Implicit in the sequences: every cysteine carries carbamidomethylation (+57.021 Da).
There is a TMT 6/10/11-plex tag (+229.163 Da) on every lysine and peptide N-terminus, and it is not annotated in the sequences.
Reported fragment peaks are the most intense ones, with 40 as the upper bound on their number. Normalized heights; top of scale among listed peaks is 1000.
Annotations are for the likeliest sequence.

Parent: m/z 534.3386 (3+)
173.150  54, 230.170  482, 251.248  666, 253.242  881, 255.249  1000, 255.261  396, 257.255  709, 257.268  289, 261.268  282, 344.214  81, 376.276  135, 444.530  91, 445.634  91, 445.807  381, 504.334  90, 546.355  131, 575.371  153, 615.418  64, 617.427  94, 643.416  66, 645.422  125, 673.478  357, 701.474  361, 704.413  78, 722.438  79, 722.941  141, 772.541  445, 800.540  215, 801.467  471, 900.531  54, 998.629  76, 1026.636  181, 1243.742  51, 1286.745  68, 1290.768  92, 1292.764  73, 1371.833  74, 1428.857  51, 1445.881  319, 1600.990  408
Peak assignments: 376.276 is y1 +K, 504.334 is y2 +Q, 575.371 is y3 +A, 704.413 is y4 +E, 801.467 is y5 +P, 900.531 is y6 +V, 344.214 is b1 +N, 701.474 is b2 +K, 800.540 is b3 +V, 1026.636 is b5 +PE, 673.478 is a2, 772.541 is a3, 1600.990 is parent, 230.170 is intact tag
Likeliest peptide: NKVPEAQK, 99%
Modified residues: only the fixed ones
Molecular formula: C63[13C]12H128N15[15N]3O19
Calculated mass: 1599.9917 Da
Error: +1.4 ppm
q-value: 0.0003
Species: Cyprinodon variegatus
Neutral mass: 1599.994 Da

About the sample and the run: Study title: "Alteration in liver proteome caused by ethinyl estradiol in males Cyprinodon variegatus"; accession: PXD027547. Sampled organism(s): Cyprinodon variegatus. Sample details: run type: fraction series; material: liver; sex: male; TMT mix: 5 ethinyl estradiol 100 ng/L pools and 5 solvent control (DMSO) pools; time: 7 days exposure. Enzyme used for proteolysis: trypsin. Data were collected on LTQ Orbitrap Elite.